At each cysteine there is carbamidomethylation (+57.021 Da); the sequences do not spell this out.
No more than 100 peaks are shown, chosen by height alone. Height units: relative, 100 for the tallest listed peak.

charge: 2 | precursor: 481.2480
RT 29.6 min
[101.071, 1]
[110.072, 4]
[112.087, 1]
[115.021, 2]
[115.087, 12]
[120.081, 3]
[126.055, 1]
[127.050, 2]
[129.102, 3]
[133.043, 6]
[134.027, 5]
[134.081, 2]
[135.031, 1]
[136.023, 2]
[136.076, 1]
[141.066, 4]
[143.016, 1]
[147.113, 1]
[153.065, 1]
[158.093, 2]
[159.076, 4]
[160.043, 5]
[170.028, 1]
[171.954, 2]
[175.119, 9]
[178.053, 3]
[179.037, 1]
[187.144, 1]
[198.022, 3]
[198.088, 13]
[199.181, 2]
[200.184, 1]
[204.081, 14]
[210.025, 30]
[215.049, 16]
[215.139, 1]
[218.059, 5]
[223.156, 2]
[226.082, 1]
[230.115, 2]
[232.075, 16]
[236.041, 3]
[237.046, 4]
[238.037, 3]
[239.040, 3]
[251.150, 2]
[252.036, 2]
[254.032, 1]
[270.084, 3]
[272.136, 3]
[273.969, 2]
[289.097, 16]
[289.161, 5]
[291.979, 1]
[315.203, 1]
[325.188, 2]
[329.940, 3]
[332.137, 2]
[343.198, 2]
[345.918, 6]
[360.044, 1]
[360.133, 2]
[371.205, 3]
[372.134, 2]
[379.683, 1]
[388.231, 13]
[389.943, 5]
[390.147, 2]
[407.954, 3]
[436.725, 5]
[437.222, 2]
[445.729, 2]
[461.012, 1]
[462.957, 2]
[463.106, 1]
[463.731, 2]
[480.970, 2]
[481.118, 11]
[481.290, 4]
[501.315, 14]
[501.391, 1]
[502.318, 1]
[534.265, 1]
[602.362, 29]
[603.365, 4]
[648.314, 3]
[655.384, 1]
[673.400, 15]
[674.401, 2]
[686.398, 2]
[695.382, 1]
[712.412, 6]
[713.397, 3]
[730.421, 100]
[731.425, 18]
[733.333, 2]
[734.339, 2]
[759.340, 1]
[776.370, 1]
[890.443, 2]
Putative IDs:
* ACGATIVNR	99%
PTMs: only the fixed ones; Chemical formula: C38H68N14O13S; Mass error: +0.4 ppm; Share of listed intensity explained: 58%; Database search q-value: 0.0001; Measured neutral mass: 960.481 Da; Order taken from the database: none
Marked peaks:
112.09,immonium R-NH3
133.04,immonium C(cam)
158.09,y1-NH3
175.12,y1
187.14,int(TI-CO)
204.08,a2
215.14,int(TI)
218.06,int(CG)
230.12,int(GAT)
232.08,b2
272.14,y2-NH3
289.10,b3
289.16,y2
332.14,a4
343.20,int(GATI)
360.13,b4
371.21,y3-NH3
388.23,y3
390.15,int(CGAT)
436.73,y8-H2O^2
445.73,y8^2
501.32,y4
502.32,y4 13C
602.36,y5
603.37,y5 13C
655.38,y6-H2O
673.40,y6
674.40,y6 13C
712.41,y7-H2O
713.40,y7-NH3
730.42,y7
731.43,y7 13C

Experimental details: Protease for the digest: trypsin. Measured on Q Exactive (HCD).